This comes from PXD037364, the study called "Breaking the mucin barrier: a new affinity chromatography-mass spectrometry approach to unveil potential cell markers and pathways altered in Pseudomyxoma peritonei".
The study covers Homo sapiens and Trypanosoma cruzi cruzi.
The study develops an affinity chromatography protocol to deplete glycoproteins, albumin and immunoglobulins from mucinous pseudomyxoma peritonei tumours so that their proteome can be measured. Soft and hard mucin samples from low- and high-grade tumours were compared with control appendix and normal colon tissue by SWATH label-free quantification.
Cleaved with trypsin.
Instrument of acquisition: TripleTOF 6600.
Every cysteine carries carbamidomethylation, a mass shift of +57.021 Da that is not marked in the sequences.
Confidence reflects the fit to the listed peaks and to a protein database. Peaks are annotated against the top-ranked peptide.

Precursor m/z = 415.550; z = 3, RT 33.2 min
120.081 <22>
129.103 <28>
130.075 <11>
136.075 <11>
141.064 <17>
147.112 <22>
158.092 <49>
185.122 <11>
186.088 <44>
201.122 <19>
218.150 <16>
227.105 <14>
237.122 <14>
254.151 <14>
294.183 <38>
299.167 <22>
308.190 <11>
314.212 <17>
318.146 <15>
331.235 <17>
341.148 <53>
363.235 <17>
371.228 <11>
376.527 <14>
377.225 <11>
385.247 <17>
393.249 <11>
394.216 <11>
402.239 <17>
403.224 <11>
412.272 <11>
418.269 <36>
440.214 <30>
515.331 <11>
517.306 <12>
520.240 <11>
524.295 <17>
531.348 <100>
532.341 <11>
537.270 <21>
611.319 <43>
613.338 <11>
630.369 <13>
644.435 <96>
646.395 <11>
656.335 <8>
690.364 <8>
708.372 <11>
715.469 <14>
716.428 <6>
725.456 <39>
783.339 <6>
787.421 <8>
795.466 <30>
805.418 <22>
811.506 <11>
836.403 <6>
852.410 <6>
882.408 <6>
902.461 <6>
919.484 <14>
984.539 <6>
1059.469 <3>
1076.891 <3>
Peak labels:
y1: 147.112
y2: 294.183
y3: 393.249
y4: 524.295
y5: 611.319
y6: 708.372
y7: 805.418
y7²⁺: 403.224
y8: 919.484
b4: 440.214
b5: 537.270
y1-H2O: 129.103
y6-H2O: 690.364
y7-H2O: 787.421
y7-H2O²⁺: 394.216
y8-NH3: 902.461
b5-NH3: 520.240
internal SMV: 318.146
internal PEN: 341.148
immonium F: 120.081
Possible identities: {"VPENPPSMVFK": "99%"}
Modifications: none
Elemental formula: C57H89N13O16S
Theoretical neutral mass: 1243.6271 Da
Matched intensity: 33%
Cleavages seen: 8 of 10
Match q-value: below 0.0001
Taxon: Homo sapiens
Measured neutral mass: 1243.628 Da